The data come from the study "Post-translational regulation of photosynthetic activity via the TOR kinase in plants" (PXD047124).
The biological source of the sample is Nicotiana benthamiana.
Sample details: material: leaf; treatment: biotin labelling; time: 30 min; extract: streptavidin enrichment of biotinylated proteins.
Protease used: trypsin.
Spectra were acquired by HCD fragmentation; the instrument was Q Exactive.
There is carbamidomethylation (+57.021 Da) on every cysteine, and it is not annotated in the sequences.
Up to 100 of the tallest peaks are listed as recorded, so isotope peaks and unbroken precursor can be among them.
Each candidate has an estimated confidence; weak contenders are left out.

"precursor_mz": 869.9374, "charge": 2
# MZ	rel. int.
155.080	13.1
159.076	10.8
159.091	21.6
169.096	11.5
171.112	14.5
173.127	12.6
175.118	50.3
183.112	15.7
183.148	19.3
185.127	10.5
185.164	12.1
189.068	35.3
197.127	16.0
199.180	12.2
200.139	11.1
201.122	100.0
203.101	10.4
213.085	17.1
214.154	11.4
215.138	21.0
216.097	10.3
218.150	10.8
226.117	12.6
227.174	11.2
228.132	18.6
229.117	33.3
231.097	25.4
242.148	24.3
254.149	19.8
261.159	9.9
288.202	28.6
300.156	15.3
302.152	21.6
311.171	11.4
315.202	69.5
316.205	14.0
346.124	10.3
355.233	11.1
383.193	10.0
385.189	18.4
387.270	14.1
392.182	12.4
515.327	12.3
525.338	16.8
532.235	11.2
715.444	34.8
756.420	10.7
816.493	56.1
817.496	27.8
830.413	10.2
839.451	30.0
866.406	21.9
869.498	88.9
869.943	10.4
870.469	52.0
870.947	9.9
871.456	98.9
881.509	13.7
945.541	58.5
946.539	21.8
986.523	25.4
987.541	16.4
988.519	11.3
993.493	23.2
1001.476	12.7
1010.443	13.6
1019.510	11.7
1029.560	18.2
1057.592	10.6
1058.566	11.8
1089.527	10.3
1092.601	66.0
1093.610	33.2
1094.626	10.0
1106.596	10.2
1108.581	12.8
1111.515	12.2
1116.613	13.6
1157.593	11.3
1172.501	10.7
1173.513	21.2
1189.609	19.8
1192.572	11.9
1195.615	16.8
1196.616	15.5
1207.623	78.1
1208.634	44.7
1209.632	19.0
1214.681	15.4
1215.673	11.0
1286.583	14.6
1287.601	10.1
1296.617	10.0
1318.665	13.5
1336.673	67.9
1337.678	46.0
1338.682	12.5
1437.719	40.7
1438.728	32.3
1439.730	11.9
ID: MGLTEDFETSLQVLR
Confidence: confident, 99%
PTMs: none
Elemental formula: C75H123N19O26S
Precursor mass error: -0.3 ppm
Share of listed intensity explained: 38%
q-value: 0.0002
Peak assignments: y1+ 175.12; b2+ 189.07; y2+ 288.20; b3+ 302.15; internal TED 346.12; b4-H2O+ 385.19; y3+ 387.27; y4+ 515.33; y6+ 715.44; y7+ 816.49; y7+ isotope 817.50; y8+ 945.54; y8+ isotope 946.54; y9+ 1092.60; y9+ isotope 1093.61; y10-H2O+ 1189.61; y10+ 1207.62; y10+ isotope 1208.63; y10+ 2nd isotope 1209.63; y11-H2O+ 1318.67; y11+ 1336.67; y11+ isotope 1337.68; y11+ 2nd isotope 1338.68; y12+ 1437.72; y12+ isotope 1438.73; y12+ 2nd isotope 1439.73